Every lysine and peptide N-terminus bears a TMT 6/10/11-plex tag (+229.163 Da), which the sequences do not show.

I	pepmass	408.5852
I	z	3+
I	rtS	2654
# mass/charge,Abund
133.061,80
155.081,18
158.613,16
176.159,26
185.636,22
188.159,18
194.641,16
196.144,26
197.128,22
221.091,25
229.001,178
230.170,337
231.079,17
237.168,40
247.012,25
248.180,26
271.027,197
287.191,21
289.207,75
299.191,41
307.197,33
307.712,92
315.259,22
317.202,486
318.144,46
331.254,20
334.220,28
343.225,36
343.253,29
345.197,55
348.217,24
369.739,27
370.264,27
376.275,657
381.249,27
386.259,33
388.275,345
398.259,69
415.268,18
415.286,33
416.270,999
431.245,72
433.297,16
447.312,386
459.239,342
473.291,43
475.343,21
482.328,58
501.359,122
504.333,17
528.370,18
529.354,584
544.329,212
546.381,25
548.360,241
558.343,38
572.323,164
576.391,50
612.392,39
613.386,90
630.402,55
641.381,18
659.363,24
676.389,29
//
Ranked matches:
1. SVIM[Oxidation]TAK 75%
2. SVLM[Oxidation]TAK 20%
I/L variants: identical fragment masses.
Observed mass: 1222.734 Da
Marked peaks under the best match:
376.275: y1
447.312: y2
548.360: y3
317.202: b1
416.270: b2
529.354: b3
676.389: b4
398.259: b2-H2O
612.392: b4-CH4SO
289.207: a1
388.275: a2
501.359: a3
230.170: cleaved tag

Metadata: The biological material was derived from Drosophila melanogaster. The protease here was trypsin. The fragmentation method was HCD, and the measurements were made on Orbitrap Fusion.